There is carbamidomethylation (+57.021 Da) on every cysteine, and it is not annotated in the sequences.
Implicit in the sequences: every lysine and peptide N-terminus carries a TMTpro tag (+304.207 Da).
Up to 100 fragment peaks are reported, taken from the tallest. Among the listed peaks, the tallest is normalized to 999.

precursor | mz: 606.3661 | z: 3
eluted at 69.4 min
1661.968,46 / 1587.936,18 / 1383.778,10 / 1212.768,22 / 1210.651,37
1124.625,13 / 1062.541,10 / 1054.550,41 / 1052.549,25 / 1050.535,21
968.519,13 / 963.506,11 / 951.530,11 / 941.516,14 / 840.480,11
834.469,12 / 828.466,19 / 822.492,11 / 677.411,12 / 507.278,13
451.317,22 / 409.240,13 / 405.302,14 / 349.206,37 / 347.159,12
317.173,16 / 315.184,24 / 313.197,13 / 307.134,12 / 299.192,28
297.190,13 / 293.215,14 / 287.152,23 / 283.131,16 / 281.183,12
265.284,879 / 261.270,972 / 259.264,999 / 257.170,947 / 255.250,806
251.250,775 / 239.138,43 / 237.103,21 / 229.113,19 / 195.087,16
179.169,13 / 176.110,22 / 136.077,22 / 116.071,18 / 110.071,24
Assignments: y1+ 451.32, y4+ 822.49, y5+ 951.53, b4+ 1124.63
Best match: EKEELEK - low; alternatively EKEEIEK - low
Mass alone cannot separate the I and L versions.
Measured neutral mass: 1816.076 Da

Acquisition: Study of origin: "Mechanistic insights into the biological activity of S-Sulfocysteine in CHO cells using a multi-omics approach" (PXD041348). The biological source of the sample is Cricetulus griseus. Recorded for this sample: run type: fraction series; strain: CHO-K1 GS; material: cells; extract: tryptic peptides, high pH reversed-phase fraction; fraction: fraction 2. Digest: trypsin. The mass spectrometer used for acquisition was timsTOF Pro.